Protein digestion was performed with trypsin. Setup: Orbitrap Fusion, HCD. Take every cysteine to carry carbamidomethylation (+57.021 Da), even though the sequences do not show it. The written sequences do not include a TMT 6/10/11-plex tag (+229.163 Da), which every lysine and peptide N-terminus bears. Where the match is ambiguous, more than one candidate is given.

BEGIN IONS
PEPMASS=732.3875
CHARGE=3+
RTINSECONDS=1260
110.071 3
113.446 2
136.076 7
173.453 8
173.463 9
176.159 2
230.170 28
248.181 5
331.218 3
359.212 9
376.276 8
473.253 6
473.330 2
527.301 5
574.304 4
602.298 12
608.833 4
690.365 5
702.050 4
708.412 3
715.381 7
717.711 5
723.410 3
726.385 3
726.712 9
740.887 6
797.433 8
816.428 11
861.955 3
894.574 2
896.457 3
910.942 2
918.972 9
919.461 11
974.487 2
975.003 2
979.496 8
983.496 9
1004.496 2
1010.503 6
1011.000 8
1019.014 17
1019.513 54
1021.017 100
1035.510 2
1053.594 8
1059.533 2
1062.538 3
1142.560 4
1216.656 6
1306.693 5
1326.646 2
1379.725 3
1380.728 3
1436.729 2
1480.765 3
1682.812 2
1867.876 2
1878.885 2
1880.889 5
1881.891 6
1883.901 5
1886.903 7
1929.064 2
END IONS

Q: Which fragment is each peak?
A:
y1 +K 376.276
y4 +CCK 1053.594
y4(2+) 527.301
y5 +Y 1216.656
y5(2+) 608.833
y6 +Y 1379.725
y6(2+) 690.365
y7 +T 1480.765
y7(2+) 740.887
y8(2+) +L 797.433
y9(2+) +E 861.955
y10(2+) +N 918.972
b1 +E 359.212
b2 +N 473.253
b3 +E 602.298
b4 +L 715.381
b5 +T 816.428
b6 +Y 979.496
b7 +Y 1142.560
a1 331.218
a3 574.304
parent-H2O(3+) 726.385
parent-NH3(3+) 726.712
imm Y 136.076
whole tag 230.170
y6 M+1 1380.728

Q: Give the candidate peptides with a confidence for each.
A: ENELTYYCCKK, 0.99

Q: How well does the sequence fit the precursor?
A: The computed m/z is 732.3863; the error is therefore +1.6 ppm.

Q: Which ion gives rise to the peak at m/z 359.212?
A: m/z 359.212 = b1; the first residue (E), charge 1+.